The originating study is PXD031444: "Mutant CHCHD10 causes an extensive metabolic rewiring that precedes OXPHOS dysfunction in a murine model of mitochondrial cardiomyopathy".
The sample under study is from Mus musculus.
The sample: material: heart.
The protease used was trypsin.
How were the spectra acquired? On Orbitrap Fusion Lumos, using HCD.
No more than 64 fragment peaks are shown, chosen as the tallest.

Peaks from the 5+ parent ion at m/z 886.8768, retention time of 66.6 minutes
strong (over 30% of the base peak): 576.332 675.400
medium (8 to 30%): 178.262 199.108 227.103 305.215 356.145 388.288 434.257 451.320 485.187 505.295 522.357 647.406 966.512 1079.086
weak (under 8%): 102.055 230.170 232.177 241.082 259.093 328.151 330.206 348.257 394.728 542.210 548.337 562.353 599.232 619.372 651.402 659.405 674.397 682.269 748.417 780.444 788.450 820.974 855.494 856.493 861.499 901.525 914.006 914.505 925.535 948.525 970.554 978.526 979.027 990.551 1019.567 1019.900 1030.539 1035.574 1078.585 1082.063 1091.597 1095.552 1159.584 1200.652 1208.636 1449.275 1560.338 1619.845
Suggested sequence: [TMTpro]-EAAVPEEEGGTPEK[TMTpro]EISIEDAK[TMTpro]LEGEEEAK[TMTpro]
Reliability: 0.99
Mods: a TMTpro tag on the N-terminus, a TMTpro tag on K14, a TMTpro tag on K22 and a TMTpro tag on K30; Theoretical neutral mass: 4429.3382 Da; Mass error: +2.1 ppm; Matched intensity: 83%; Cleavages seen: 19 of 29; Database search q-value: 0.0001; Protein match: Ryanodine receptor 2 (Ryr2, E9Q401); Position in protein: 1854-1883; Protein's organism: Mus musculus; Precursor neutral mass: 4429.348 Da; Order taken from the database: P5-E7, G9-T11, P12-I16, S17-I18, G25-E26
Assigned peaks: y1 (451.320); y2 (522.357); y3 (651.402); y4 (780.444); y6 (966.512); y7 (1095.552); y8 (1208.636); y9^2+ (820.974); y10^2+ (856.493); y11^2+ (914.006); y12^2+ (978.526); y14^2+ (1078.585); y19^3+ (1019.567); b1 (434.257); b2 (505.295); b3 (576.332); b4 (675.400); b7 (1030.539); b8 (1159.584); a3 (548.337); a4 (647.406); internal-TP (199.108); internal-PE (227.103); internal-EE-H2O (241.082); internal-EE (259.093); internal-TPE (328.151); internal-PEE (356.145); internal-PEEE (485.187); internal-PEEEG (542.210); internal-EK[TMTpro] (562.353); internal-PEEEGG (599.232); internal-DAK[TMTpro] (619.372); internal-PEK[TMTpro] (659.405); internal-EDAK[TMTpro] (748.417); internal-PEK[TMTpro]E (788.450); E immonium (102.055); tag ion (305.215); y11^2+ M+1 (914.505); y12^2+ M+1 (979.027); y19^3+ M+1 (1019.900); y14^2+ M+1 (1079.086)